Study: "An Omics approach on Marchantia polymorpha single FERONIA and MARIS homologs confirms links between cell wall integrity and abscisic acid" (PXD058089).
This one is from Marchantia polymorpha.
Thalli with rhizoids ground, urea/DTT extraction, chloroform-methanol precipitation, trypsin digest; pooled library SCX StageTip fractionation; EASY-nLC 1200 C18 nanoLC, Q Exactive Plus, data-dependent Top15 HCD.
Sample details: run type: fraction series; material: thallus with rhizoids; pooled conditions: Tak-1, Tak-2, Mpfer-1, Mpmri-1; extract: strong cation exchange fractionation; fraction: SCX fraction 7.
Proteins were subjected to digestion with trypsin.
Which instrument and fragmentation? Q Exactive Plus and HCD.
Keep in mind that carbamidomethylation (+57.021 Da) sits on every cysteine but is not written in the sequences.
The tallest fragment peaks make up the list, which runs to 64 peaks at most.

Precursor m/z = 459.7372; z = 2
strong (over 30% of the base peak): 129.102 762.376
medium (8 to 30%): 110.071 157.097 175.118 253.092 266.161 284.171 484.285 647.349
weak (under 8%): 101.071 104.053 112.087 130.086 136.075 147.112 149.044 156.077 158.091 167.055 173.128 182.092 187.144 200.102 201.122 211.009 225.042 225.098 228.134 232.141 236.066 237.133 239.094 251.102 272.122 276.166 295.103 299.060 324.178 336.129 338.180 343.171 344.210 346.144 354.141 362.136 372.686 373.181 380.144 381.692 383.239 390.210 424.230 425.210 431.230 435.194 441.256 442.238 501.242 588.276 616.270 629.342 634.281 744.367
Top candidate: GVDYTVHK
Reliability: 99%
Runners-up: none close
Modified residues: none
Molecular formula: C41H63N11O13
Share of listed intensity explained: 70%
Bonds covered: 7 of 7
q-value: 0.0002
Order not shown by the fragments: none
Explained peaks:
y1 +K	147.11
y2 +H	284.17
y3 +V	383.24
y4 +T	484.29
y5 +Y	647.35
y5++	324.18
y6 +D	762.38
y6++	381.69
y7++ +V	431.23
b2 +GV	157.10
b3 +D	272.12
y1-NH3	130.09
y2-H2O	266.16
y5-H2O	629.34
y6-H2O	744.37
y6-H2O++	372.69
y6-NH3++	373.18
a2	129.10
internal-TV-CO	173.13
internal-TV	201.12
internal-VH	237.13
internal-TVH	338.18
internal-DYT-H2O	362.14
internal-DYT	380.14
internal-YTVH	501.24
H immonium	110.07
Y immonium	136.08